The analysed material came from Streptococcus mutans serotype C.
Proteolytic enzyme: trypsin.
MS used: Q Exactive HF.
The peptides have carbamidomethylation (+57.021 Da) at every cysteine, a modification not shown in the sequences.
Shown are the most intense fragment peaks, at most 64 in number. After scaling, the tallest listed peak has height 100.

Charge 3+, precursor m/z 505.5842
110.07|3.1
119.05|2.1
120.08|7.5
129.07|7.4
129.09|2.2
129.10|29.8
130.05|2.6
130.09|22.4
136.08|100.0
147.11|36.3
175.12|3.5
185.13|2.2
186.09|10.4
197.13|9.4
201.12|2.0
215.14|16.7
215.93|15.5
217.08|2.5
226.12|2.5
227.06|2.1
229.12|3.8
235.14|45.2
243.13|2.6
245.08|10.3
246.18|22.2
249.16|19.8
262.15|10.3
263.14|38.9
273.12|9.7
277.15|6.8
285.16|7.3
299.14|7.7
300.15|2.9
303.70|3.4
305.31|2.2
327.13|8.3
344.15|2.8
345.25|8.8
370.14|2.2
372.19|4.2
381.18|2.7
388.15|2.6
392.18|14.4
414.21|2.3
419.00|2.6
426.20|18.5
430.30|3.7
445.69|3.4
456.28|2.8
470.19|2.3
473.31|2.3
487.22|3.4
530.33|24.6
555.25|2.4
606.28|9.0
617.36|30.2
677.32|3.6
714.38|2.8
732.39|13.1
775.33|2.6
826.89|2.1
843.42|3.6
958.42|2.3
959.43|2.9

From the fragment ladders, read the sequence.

Precursor record: m/z 505.5842 | charge 3+ | neutral mass 1513.731 Da.

y series, C-terminal end first, starting from the mass of water plus a proton (19.018):
y1 147.11: +128.09 = K
y2 246.18: +99.07 = V
y3 345.25: +99.07 = V
y4 473.31: +128.06 = Q
y5 530.33: +57.02 = G
y6 617.36: +87.03 = S
y7 732.39: +115.03 = D
Subtract the last y ion from the whole peptide (MH+): 782.35 = a gap, left open

Stepping through the b ions from the N-terminus, beginning from a proton (1.007):
b2 263.14: +262.13 = maybe V + Y; order not shown
b3 426.20: +163.06 = Y

Given the precursor mass, the b ion at 426.20 and the y ion at 732.39 break bonds that are 357.16 apart: a gap, left open

Putting the steps together: [262.13 Da]Y[357.16 Da]DSGQVVK. This is not a full sequence.

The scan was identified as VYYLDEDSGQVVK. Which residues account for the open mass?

Gap 262.13 -> VY (262.132)
Gap 357.16 -> LDE (357.154)
Total: 1513.730 Da calculated, 1513.731 Da from the precursor.

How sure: very high
What each peak is:
- 129.10: y1-H2O+
- 130.09: y1-NH3+
- 136.08: Imm-Y
- 147.11: y1+
- 186.09: internal GQ
- 201.12: internal LD-CO
- 217.08: internal DE-CO
- 227.06: internal DE-H2O
- 229.12: internal LD
- 235.14: a2+
- 245.08: internal DE
- 246.18: y2+
- 249.16: internal YL-CO
- 263.14: b2+
- 273.12: internal SGQ
- 277.15: internal YL
- 285.16: internal GQV
- 299.14: internal YY-CO
- 327.13: internal YY
- 345.25: y3+
- 372.19: internal SGQV
- 388.15: internal DSGQ
- 392.18: internal YLD
- 426.20: b3+
- 456.28: y4-NH3+
- 473.31: y4+
- 530.33: y5+
- 617.36: y6+
- 714.38: y7-H2O+
- 732.39: y7+
- 843.42: y8-H2O+
- 959.43: y9-NH3+